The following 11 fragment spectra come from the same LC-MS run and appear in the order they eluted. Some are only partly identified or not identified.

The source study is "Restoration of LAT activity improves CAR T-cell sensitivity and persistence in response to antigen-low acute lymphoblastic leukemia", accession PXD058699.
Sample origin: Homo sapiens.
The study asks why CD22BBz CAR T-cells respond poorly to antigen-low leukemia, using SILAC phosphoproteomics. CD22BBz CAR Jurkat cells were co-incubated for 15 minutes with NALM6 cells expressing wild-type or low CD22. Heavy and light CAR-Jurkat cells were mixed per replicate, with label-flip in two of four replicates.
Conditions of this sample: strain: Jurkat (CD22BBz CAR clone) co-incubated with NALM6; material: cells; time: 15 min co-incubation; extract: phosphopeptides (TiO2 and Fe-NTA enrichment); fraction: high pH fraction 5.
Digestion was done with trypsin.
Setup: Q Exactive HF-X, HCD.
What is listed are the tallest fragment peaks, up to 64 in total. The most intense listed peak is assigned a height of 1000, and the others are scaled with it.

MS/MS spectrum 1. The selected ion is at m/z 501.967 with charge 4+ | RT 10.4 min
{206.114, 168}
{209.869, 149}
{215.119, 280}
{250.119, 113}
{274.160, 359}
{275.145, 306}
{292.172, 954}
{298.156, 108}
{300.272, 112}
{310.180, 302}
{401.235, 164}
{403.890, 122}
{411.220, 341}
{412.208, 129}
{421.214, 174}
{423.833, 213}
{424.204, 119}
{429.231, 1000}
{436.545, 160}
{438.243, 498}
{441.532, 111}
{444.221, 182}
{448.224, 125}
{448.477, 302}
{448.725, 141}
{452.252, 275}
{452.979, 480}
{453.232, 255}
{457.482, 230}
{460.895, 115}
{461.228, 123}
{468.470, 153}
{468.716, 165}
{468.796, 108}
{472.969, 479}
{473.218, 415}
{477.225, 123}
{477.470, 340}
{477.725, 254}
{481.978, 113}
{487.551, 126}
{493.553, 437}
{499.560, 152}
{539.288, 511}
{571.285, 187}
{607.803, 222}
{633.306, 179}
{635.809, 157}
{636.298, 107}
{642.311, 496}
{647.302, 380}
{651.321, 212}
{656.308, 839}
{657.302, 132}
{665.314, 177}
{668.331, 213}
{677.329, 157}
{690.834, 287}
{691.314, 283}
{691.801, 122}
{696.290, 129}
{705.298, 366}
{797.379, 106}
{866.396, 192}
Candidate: ER(+6)HPS(ph)WR(+6)S(ph)EETQER(+6) 99%
Modified residues: a heavy SILAC label on R2, phosphorylation on S5, a heavy SILAC label on R7, phosphorylation on S8 and a heavy SILAC label on R14; Calculated mass: 2003.8386 Da; Matched intensity: 40%; Protein: Eukaryotic translation initiation factor 4B (EIF4B, P23588)
Peaks accounted for: 310.180 -> y2 +ER(+6), 438.243 -> y3 +Q, 539.288 -> y4 +T, 668.331 -> y5 +E, 797.379 -> y6 +E, 292.172 -> b2 +ER(+6), 429.231 -> b3 +H, 215.119 -> b3^2+, 421.214 -> y3-NH3, 866.396 -> y7-H3PO4, 607.803 -> y9-H3PO4^2+, 274.160 -> b2-H2O, 275.145 -> b2-NH3, 411.220 -> b3-H2O, 412.208 -> b3-NH3, 206.114 -> b3-H2O^2+, 298.156 -> b5-H3PO4^2+, 401.235 -> a3, 477.470 -> precursor-H3PO4^4+, 477.725 -> precursor-H3PO4^4+ M+1

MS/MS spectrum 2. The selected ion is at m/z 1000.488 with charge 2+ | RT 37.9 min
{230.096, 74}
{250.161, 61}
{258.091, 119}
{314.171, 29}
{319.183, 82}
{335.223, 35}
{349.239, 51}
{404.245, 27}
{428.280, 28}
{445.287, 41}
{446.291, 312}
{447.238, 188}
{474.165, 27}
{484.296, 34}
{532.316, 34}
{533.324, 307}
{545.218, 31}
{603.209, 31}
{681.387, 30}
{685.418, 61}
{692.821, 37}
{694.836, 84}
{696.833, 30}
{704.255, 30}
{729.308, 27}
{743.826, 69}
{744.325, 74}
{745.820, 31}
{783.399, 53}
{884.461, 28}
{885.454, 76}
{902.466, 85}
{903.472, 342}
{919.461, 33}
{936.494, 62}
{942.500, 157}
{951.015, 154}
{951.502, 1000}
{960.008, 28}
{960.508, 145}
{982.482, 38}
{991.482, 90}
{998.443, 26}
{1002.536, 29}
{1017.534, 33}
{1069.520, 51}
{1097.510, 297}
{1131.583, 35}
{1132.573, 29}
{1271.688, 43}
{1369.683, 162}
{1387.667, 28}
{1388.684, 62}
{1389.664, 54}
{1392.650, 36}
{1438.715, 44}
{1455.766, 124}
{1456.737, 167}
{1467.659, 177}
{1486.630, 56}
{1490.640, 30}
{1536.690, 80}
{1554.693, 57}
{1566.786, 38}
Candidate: R(+6)SS(ph)QPSPTAVPASDSPPTK(+4) 80%; R(+6)S(ph)SQPSPTAVPASDSPPTK(+4) 20%
Positional isomers that this scan does not fully resolve.
Protein: MAP7 domain-containing protein 1 (MAP7D1, Q3KQU3)
Peaks accounted for (best match): 349.239 -> y3 +PTK(+4), 446.291 -> y4 +P, 533.324 -> y5 +S, 903.472 -> y9, 1002.536 -> y10 +V, 1271.688 -> y13 +PTA, 1455.766 -> y15 +PS, 250.161 -> b2 +R(+6)S, 545.218 -> b4 +S(ph)Q, 729.308 -> b6 +PS, 998.443 -> b9 +PTA, 1097.510 -> b10 +V, 1467.659 -> b14, 1554.693 -> b15 +S, 428.280 -> y4-H2O, 1566.786 -> y16-NH3, 319.183 -> b3-H3PO4, 447.238 -> b4-H3PO4, 1369.683 -> b14-H3PO4, 1536.690 -> b15-H2O, 1069.520 -> a10, 951.502 -> precursor-H3PO4^2+, 991.482 -> precursor-H2O^2+

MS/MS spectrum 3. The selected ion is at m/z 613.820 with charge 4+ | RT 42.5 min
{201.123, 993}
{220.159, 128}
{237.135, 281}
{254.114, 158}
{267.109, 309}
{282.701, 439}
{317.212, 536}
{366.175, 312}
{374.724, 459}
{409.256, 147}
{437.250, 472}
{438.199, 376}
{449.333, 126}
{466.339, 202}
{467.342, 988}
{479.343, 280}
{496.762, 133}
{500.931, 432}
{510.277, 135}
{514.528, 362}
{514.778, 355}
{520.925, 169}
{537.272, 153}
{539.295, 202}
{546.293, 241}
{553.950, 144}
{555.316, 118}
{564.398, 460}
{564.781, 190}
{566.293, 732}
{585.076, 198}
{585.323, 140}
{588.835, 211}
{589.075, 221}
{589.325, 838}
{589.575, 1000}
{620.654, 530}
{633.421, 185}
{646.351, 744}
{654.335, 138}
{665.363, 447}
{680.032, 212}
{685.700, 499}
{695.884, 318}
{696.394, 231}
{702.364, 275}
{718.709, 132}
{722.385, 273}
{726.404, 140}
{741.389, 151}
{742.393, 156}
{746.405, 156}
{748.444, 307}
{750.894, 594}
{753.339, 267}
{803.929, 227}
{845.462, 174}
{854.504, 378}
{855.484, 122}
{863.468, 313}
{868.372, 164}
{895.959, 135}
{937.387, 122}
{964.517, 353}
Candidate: SLVHEVGK(+4)PPQDVTDDS(ph)PPSK(+4)K(+4) 99%
Modified residues: a SILAC label on K8, phosphorylation on S17, a SILAC label on K21 and a SILAC label on K22; Calculated mass: 2451.2436 Da; Matched intensity: 66%; Protein: Msx2-interacting protein (SPEN, Q96T58)
Peaks accounted for: 467.342 -> y4, 564.398 -> y5 +P, 282.701 -> y5^2+, 201.123 -> b2 +SL, 437.250 -> b4 +VH, 566.293 -> b5 +E, 665.363 -> b6 +V, 722.385 -> b7 +G, 854.504 -> b8 +K(+4), 588.835 -> b11^2+ +PPQ, 646.351 -> b12^2+ +D, 695.884 -> b13^2+ +V, 746.405 -> b14^2+ +T, 803.929 -> b15^2+ +D, 449.333 -> y4-H2O, 633.421 -> y6-H3PO4, 317.212 -> y6-H3PO4^2+, 748.444 -> y7-H3PO4, 374.724 -> y7-H3PO4^2+, 863.468 -> y8-H3PO4, 964.517 -> y9-H3PO4, 702.364 -> y13-H3PO4^2+, 750.894 -> y14-H3PO4^2+, 845.462 -> y16-H3PO4^2+, 409.256 -> a4, 589.325 -> precursor-H3PO4^4+, 220.159 -> int. SK(+4), 237.135 -> int. VH, 267.109 -> int. HE, 366.175 -> int. VHE, 438.199 -> int. PPQD, 589.575 -> precursor-H3PO4^4+ M+1

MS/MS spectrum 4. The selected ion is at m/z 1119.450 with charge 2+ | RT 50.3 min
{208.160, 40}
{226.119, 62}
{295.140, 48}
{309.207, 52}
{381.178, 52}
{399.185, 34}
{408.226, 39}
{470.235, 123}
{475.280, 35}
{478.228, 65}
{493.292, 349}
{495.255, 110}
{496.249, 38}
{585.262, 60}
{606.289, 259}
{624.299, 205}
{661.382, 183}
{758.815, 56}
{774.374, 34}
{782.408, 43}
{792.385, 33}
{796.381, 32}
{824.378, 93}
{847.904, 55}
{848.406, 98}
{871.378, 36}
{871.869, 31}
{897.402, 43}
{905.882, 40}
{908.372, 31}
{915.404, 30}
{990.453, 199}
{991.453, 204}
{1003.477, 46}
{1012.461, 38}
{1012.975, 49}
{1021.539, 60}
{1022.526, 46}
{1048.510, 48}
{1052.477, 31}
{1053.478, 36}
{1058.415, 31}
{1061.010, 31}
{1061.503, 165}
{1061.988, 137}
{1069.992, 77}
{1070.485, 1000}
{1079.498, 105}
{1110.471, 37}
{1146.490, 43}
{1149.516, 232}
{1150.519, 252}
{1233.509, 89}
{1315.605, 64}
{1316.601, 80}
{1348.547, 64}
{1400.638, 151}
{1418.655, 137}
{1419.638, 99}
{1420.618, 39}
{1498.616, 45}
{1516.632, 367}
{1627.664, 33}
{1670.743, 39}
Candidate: ESIS(ph)PQPADSAC(cam)SS(ph)PAPSTGK(+4) 70%; ESIS(ph)PQPADSAC(cam)S(ph)SPAPSTGK(+4) 25%
Positional isomers that this scan does not fully resolve.
Protein: Sentrin-specific protease 6 (SENP6, Q9GZR1)
Peaks accounted for (best match): 208.160 -> y2 +GK(+4), 309.207 -> y3 +T, 493.292 -> y5 +PS, 661.382 -> y7 +PA, 915.404 -> y9 +SS(ph), 1146.490 -> y11 +AC(cam), 1233.509 -> y12 +S, 1348.547 -> y13 +D, 1516.632 -> y15 +PA, 758.815 -> y15^2+, 871.378 -> y17^2+ +PQ, 475.280 -> y5-H2O, 897.402 -> y9-H2O, 1058.415 -> y10-NH3, 1048.510 -> y11-H3PO4, 1418.655 -> y15-H3PO4, 1498.616 -> y15-H2O, 1627.664 -> y16-NH3, 905.882 -> y18-H3PO4^2+, 399.185 -> b4-H3PO4, 496.249 -> b5-H3PO4, 624.299 -> b6-H3PO4, 792.385 -> b8-H3PO4, 226.119 -> int. PQ

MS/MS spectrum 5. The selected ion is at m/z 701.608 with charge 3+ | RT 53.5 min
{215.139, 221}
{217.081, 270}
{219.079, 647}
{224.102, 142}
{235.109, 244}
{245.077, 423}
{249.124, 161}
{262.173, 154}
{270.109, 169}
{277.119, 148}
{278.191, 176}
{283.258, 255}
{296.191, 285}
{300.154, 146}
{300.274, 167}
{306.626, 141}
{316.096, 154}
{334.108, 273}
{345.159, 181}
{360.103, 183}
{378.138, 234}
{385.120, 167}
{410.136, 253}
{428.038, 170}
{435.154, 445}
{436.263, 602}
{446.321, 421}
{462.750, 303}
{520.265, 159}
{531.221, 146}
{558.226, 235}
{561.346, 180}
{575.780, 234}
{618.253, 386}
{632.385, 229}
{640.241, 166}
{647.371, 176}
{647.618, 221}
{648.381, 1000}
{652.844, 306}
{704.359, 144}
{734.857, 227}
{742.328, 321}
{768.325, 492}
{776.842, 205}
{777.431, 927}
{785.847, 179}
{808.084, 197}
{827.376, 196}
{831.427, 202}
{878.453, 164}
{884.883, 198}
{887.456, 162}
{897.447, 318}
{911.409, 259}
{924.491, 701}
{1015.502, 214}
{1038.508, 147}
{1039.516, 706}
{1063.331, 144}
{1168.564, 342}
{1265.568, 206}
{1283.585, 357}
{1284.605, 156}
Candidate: M(ox)ADTSS(ph)MDEDFESDYK(+4)K(+4) 95%; M(ox)ADTS(ph)SMDEDFESDYK(+4)K(+4) 5%
Positional isomers that this scan does not fully resolve.
Modified residues: oxidation on M1, phosphorylation on S6, a SILAC label on K16 and a SILAC label on K17; Calculated mass: 2101.7985 Da; Matched intensity: 53%; Protein: Ubiquitin carboxyl-terminal hydrolase 32 (USP32, Q8NFA0)
Peaks accounted for (best match): 283.258 -> y2 +K(+4)K(+4), 446.321 -> y3 +Y, 561.346 -> y4 +D, 648.381 -> y5 +S, 777.431 -> y6 +E, 924.491 -> y7 +F, 462.750 -> y7^2+, 1039.516 -> y8 +D, 520.265 -> y8^2+, 1168.564 -> y9 +E, 1283.585 -> y10 +D, 219.079 -> b2 +M(ox)A, 334.108 -> b3 +D, 435.154 -> b4 +T, 575.780 -> y9-H2O^2+, 1265.568 -> y10-H2O, 742.328 -> y12-H3PO4^2+, 785.847 -> y13-H3PO4^2+, 270.109 -> b3-CH4SO, 316.096 -> b3-H2O, 217.081 -> int. DT, 245.077 -> int. DE, 249.124 -> int. FE-CO, 277.119 -> int. FE, 296.191 -> int. YK(+4), 360.103 -> int. DED

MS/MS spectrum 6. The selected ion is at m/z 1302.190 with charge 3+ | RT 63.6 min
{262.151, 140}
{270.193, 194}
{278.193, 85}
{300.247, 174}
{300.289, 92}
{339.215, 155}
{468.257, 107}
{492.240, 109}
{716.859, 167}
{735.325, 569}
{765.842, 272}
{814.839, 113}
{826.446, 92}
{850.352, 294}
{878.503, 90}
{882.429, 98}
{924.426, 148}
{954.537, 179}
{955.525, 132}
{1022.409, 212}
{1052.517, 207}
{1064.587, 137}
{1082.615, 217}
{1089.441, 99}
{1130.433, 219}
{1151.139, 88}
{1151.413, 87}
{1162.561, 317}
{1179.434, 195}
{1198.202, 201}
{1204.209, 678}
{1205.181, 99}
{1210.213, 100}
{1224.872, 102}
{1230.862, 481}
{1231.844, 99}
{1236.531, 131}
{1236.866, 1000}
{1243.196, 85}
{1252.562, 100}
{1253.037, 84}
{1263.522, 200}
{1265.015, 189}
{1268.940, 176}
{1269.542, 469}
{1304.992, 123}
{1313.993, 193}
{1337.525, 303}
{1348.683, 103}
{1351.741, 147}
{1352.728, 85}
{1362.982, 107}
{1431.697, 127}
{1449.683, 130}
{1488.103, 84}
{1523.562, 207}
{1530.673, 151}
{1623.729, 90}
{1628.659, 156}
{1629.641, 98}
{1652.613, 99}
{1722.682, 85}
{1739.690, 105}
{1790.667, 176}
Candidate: RLS(ph)ESSALKQPATPTAAES(ph)S(ph)EGEGEEGDDGGETESR 15%; RLS(ph)ESSALKQPATPT(ph)AAES(ph)SEGEGEEGDDGGETESR 10%; RLS(ph)ESSALKQPAT(ph)PTAAES(ph)SEGEGEEGDDGGETESR 10%; RLS(ph)ESSALKQPATPT(ph)AAESS(ph)EGEGEEGDDGGETESR 10%
Positional isomers that this scan does not fully resolve.
Peaks accounted for (best match): 262.151 -> y2 +SR, 492.240 -> y4 +TE, 735.325 -> y7 +GGE, 850.352 -> y8 +D, 1022.409 -> y10 +GD, 1337.525 -> y13 +GEE, 1523.562 -> y15 +GE, 1652.613 -> y16 +E, 1362.982 -> y26^2+, 270.193 -> b2 +RL, 924.426 -> b8, 1052.517 -> b9 +K, 1348.683 -> b12 +QPA, 1449.683 -> b13 +T, 1179.434 -> y23-H3PO4^2+, 1313.993 -> y26-H3PO4^2+, 339.215 -> b3-H3PO4, 468.257 -> b4-H3PO4, 826.446 -> b8-H3PO4, 954.537 -> b9-H3PO4, 1082.615 -> b10-H3PO4, 1162.561 -> b10-H2O, 1351.741 -> b13-H3PO4, 1431.697 -> b13-H2O, 716.859 -> b13-NH3^2+, 1269.542 -> precursor-H3PO4^3+

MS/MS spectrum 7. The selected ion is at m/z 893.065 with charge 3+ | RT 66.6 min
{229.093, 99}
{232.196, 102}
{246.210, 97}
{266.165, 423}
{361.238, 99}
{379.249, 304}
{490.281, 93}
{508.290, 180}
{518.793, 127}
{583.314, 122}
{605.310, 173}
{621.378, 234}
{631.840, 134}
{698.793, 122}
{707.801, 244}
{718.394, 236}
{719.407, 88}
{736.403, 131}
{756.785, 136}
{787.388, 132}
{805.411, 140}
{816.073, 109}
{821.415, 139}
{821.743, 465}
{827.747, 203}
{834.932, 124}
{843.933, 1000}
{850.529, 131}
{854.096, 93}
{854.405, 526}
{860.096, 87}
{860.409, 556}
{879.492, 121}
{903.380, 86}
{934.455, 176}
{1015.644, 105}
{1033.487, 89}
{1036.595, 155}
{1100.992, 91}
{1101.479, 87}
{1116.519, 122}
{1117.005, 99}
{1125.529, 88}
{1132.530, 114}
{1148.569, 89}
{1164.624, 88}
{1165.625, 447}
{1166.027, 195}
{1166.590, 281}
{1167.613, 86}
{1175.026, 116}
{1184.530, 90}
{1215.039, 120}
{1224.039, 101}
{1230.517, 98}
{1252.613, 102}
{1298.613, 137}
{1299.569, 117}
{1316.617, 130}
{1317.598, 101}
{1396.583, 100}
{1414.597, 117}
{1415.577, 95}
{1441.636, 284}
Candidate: K(+4)VEEDLK(+4)ADEPSS(ph)EES(ph)DLEIDK(+4) 75%; K(+4)VEEDLK(+4)ADEPS(ph)SEES(ph)DLEIDK(+4) 20%
Positional isomers that this scan does not fully resolve.
Peaks accounted for (best match): 266.165 -> y2 +DK(+4), 379.249 -> y3 +I, 508.290 -> y4 +E, 621.378 -> y5 +L, 736.403 -> y6 +D, 756.785 -> y12^2+, 232.196 -> b2 +K(+4)V, 361.238 -> b3 +E, 490.281 -> b4 +E, 605.310 -> b5 +D, 718.394 -> b6 +L, 518.793 -> b9^2+ +K(+4)AD, 1165.625 -> b10 +E, 583.314 -> b10^2+, 631.840 -> b11^2+ +P, 1230.517 -> y10-H3PO4, 1414.597 -> y12-H3PO4, 707.801 -> y12-H3PO4^2+, 1224.039 -> y21-H3PO4^2+, 1100.992 -> b19-H3PO4^2+, 1215.039 -> b21-H3PO4^2+, 860.409 -> precursor-H3PO4^3+, 246.210 -> int. LK(+4)

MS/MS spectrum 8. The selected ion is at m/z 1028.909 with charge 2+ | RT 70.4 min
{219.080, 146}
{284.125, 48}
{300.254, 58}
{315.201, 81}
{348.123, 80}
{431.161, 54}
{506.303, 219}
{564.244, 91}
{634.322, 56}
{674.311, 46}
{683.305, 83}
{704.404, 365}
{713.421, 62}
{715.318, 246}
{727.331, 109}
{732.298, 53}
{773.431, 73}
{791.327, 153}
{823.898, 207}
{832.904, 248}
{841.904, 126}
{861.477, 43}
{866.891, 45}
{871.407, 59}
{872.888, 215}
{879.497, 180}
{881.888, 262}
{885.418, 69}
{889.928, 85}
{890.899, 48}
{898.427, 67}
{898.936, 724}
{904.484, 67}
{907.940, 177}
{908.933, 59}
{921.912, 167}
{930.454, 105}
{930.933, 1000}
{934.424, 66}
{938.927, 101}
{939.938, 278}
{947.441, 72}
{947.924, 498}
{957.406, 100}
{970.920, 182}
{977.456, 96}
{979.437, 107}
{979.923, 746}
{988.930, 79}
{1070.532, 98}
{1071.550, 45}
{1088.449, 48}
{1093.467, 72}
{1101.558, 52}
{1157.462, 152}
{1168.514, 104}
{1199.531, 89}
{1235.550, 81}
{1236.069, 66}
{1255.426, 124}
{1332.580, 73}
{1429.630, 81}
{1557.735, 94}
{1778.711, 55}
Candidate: M(ox)SC(cam)FSR(+6)PS(ph)MS(ph)PTPLDR(+6) 90%
Modified residues: oxidation on M1, carbamidomethylation on C3, a heavy SILAC label on R6, phosphorylation on S8, phosphorylation on S10 and a heavy SILAC label on R16; Calculated mass: 2055.8057 Da; Matched intensity: 23%; Protein: Serine/arginine repetitive matrix protein 2 (SRRM2, Q9UQ35)
Peaks accounted for: 506.303 -> y4, 704.404 -> y6 +PT, 871.407 -> y7 +S(ph), 791.327 -> b6, 773.431 -> y7-H3PO4, 1168.514 -> y10-H3PO4, 727.331 -> b6-CH4SO, 957.406 -> b8-H3PO4, 1088.449 -> b9-H3PO4, 1255.426 -> b10-H3PO4, 1778.711 -> b15-H3PO4, 979.923 -> precursor-H3PO4^2+

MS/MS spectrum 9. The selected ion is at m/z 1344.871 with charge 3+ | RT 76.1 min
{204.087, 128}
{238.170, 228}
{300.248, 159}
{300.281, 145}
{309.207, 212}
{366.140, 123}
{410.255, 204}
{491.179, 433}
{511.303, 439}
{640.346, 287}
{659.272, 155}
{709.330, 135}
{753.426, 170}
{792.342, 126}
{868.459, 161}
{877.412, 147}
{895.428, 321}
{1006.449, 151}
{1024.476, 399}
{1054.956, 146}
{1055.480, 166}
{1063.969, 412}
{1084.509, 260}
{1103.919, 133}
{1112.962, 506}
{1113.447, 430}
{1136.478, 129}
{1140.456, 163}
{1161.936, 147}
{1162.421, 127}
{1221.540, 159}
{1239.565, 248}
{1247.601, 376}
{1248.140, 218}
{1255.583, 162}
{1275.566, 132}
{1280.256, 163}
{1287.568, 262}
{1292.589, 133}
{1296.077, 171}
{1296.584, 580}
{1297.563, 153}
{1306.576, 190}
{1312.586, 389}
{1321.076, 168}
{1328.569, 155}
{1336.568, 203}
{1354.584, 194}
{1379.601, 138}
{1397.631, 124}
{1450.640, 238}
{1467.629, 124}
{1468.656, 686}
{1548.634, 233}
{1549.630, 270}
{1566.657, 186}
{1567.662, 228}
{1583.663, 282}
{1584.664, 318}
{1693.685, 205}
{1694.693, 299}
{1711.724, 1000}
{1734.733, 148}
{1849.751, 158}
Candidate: TINNQHSVESQDNDQPDYDS(ph)VAS(ph)DEDTDLETTASK(+4) 45%; TINNQHSVESQDNDQPDYDS(ph)VASDEDT(ph)DLETTASK(+4) 30%
Positional isomers that this scan does not fully resolve.
Peaks accounted for (best match): 238.170 -> y2 +SK(+4), 309.207 -> y3 +A, 410.255 -> y4 +T, 511.303 -> y5 +T, 640.346 -> y6 +E, 753.426 -> y7 +L, 868.459 -> y8 +D, 1566.657 -> y14, 1161.936 -> y20^2+, 1467.629 -> b13, 1397.631 -> y13-H3PO4, 1468.656 -> y14-H3PO4, 1548.634 -> y14-H2O, 1549.630 -> y14-NH3, 1734.733 -> y16-H3PO4, 1849.751 -> y17-H3PO4, 1112.962 -> y20-H3PO4^2+, 877.412 -> b8-NH3, 1006.449 -> b9-NH3, 1221.540 -> b11-NH3, 1336.568 -> b12-NH3, 1450.640 -> b13-NH3, 1693.685 -> b15-NH3, 491.179 -> int. PDYD, 1567.662 -> y14 M+1, 1694.693 -> b15-NH3 M+1

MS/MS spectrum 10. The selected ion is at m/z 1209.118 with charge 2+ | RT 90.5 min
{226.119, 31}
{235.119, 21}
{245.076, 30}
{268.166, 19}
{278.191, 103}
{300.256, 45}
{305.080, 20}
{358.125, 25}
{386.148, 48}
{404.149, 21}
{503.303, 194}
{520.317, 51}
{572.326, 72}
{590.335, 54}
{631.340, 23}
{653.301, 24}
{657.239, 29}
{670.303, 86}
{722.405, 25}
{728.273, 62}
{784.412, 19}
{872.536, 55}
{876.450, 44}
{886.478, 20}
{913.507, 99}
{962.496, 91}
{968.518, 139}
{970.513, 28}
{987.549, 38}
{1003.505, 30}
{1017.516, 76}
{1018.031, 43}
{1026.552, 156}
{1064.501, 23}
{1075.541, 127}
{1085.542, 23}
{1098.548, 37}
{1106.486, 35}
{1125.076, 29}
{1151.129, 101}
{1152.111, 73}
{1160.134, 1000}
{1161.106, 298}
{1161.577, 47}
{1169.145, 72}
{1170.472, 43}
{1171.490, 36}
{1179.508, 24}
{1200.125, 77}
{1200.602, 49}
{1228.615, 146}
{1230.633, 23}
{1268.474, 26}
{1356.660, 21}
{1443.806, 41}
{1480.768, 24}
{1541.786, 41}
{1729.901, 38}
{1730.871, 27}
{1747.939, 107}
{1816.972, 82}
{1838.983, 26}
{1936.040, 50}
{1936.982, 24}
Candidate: APVPEPGLDLSLSPR(+6)PDS(ph)PQPR(+6) 90%
Modified residues: a heavy SILAC label on R15, phosphorylation on S18 and a heavy SILAC label on R22; Calculated mass: 2416.2190 Da; Matched intensity: 54%; Protein: Protein phosphatase 1 regulatory subunit 35 (PPP1R35, Q8TAP8)
Peaks accounted for: 278.191 -> y2 +PR(+6), 503.303 -> y4 +PQ, 670.303 -> y5 +S(ph), 1541.786 -> y13, 962.496 -> y17^2+, 1075.541 -> y19^2+ +PE, 1125.076 -> y20^2+ +V, 268.166 -> b3 +APV, 876.450 -> b9, 1747.939 -> b17, 572.326 -> y5-H3PO4, 784.412 -> y7-H3PO4, 1443.806 -> y13-H3PO4, 722.405 -> y13-H3PO4^2+, 913.507 -> y17-H3PO4^2+, 1026.552 -> y19-H3PO4^2+, 1816.972 -> b18-H3PO4, 1160.134 -> precursor-H3PO4^2+, 1200.125 -> precursor-H2O^2+, 1200.602 -> precursor-NH3^2+, 226.119 -> int. PQ

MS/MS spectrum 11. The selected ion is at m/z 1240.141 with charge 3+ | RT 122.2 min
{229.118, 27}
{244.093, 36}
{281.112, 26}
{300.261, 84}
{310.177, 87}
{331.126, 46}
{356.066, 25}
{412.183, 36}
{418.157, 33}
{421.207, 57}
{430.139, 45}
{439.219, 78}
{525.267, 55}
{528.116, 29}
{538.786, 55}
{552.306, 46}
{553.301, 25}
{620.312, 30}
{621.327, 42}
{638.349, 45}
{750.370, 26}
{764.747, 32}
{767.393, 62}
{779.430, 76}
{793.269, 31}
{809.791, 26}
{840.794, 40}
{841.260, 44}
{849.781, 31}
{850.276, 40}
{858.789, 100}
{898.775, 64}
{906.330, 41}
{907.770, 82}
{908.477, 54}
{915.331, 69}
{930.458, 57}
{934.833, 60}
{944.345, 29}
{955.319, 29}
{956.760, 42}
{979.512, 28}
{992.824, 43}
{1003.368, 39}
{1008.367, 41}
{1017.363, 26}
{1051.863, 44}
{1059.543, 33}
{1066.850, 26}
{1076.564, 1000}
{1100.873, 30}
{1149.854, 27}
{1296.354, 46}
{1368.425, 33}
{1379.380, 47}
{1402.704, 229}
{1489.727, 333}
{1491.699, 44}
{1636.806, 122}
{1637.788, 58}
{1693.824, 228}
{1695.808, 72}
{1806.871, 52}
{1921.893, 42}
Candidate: MGS(ph)GDSS(ph)RS(ph)C(cam)ETSSQDLGFSYYPAENLIEYK 25%; MGS(ph)GDS(ph)SRS(ph)C(cam)ETSSQDLGFSYYPAENLIEYK 20%; MGS(ph)GDS(ph)S(ph)RSC(cam)ETSSQDLGFSYYPAENLIEYK 20%; MGS(ph)GDSS(ph)RSC(cam)ETSS(ph)QDLGFSYYPAENLIEYK 5%
Positional isomers that this scan does not fully resolve.
Peaks accounted for (best match): 310.177 -> y2 +YK, 439.219 -> y3 +E, 552.306 -> y4 +I, 779.430 -> y6 +NL, 908.477 -> y7 +E, 979.512 -> y8 +A, 1076.564 -> y9 +P, 538.786 -> y9^2+, 620.312 -> y10^2+ +Y, 1402.704 -> y11 +Y, 1489.727 -> y12 +S, 1636.806 -> y13 +F, 1693.824 -> y14 +G, 1806.871 -> y15 +L, 1921.893 -> y16 +D, 356.066 -> b3 +MGS(ph), 528.116 -> b5 +GD, 956.760 -> b16^2+, 421.207 -> y3-H2O, 1059.543 -> y9-NH3, 430.139 -> b5-H3PO4, 1296.354 -> b11-H3PO4, 850.276 -> b15-H3PO4^2+, 907.770 -> b16-H3PO4^2+, 992.824 -> b18-H3PO4^2+, 1149.854 -> b20-H2O^2+, 229.118 -> int. DL, 244.093 -> int. QD, 331.126 -> int. SQD, 412.183 -> int. PAEN, 418.157 -> int. SSQD, 525.267 -> int. PAENL, 638.349 -> int. PAENLI